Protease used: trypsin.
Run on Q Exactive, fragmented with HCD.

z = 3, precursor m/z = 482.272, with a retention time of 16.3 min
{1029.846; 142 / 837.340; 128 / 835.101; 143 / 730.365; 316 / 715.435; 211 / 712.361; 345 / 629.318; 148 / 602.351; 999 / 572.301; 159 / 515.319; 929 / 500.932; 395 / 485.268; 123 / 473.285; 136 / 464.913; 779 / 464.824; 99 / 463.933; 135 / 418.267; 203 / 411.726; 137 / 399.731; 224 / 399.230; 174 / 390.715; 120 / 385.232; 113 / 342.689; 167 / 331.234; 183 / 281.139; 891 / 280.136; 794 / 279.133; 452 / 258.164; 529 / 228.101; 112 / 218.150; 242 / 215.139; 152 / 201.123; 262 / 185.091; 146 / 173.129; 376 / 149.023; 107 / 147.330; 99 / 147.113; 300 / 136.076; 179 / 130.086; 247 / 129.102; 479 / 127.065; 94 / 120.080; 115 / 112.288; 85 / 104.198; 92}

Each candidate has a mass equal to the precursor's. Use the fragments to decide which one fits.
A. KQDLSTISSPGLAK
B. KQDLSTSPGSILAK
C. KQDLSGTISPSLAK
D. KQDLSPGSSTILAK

C. How many b and y ions does each candidate match? 5 for A, 5 for B, 12 for C and 5 for D.

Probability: 99%
Peaks accounted for:
147.113	y1
218.150	y2
331.234	y3
418.267	y4
515.319	y5
258.164	y5++
602.351	y6
715.435	y7
485.268	b4
572.301	b5
629.318	b6
730.365	b7
129.102	y1-H2O
130.086	y1-NH3
201.123	y2-NH3
120.080	b2-H2O++
712.361	b7-H2O
185.091	internal SP
215.139	internal TI